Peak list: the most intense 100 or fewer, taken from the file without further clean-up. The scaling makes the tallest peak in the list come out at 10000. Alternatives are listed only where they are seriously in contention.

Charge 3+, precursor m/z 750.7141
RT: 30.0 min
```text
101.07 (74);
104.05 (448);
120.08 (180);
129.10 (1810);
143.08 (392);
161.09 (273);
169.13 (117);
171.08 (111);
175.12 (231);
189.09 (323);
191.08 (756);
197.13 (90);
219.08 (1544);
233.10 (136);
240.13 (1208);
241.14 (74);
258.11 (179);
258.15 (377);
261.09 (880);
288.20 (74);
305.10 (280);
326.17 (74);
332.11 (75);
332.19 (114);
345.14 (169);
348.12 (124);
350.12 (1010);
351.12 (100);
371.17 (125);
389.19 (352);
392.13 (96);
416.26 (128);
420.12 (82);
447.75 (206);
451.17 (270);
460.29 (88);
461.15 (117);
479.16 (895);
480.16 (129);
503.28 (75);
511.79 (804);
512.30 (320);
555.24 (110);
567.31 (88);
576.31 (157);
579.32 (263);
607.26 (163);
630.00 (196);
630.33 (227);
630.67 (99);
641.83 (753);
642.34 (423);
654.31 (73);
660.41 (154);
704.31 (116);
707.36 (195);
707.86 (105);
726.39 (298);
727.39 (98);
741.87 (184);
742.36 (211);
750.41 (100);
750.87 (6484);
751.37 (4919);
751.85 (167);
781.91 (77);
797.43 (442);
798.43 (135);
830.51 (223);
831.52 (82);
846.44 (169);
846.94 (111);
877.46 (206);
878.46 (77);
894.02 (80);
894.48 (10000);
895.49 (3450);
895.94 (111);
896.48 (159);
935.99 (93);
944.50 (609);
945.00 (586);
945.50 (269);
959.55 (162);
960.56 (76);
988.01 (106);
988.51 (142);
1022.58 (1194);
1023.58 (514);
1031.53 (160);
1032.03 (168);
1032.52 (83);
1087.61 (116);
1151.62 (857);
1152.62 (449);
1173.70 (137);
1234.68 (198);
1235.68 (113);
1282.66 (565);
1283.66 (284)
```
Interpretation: TSSSPVENDVFQEGLSLKANK (90%)
PTMs: none
Formula: C96H156N26O36
Calculated mass: 2249.1176 Da
Backbone bonds with an ion: 12 of 20
Protein: Phenylalanine--tRNA ligase beta subunit (pheT, F0R9Z1)
Observed mass: 2249.120 Da
Stretches of unproven order: T1-S2, P5-V6, N8-V10, G14-L15, S16-L17, A19-K21
Peak identities:
  101.07 imm(Q)
  120.08 imm(F)
  129.10 y1-H2O
  161.09 a2
  171.08 b2-H2O
  189.09 b2
  258.11 b3-H2O
  332.19 y3
  345.14 b4-H2O
  460.29 y4
  660.41 y6
  781.91 y14 2+
  830.51 y8
  831.52 y8 M+1
  846.44 y15 2+
  846.94 y15 2+ M+1
  935.99 y17-NH3 2+
  944.50 y17 2+
  945.00 y17 2+ M+1
  945.50 y17 2+ M+2
  959.55 y9
  960.56 y9 M+1
  988.01 y18 2+
  988.51 y18 2+ M+1
  1031.53 y19 2+
  1032.03 y19 2+ M+1
  1032.52 y19 2+ M+2
  1087.61 y10
  1234.68 y11
  1235.68 y11 M+1

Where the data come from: The study covers Cellulophaga lytica and Pseudosulfitobacter pseudonitzschiae. Recorded for this sample: material: cells from agar colonies; medium: RMAR agar (1.2% agar). The peptides come from proteins digested with trypsin. Fragmentation by HCD; spectra measured on Orbitrap Exploris 480.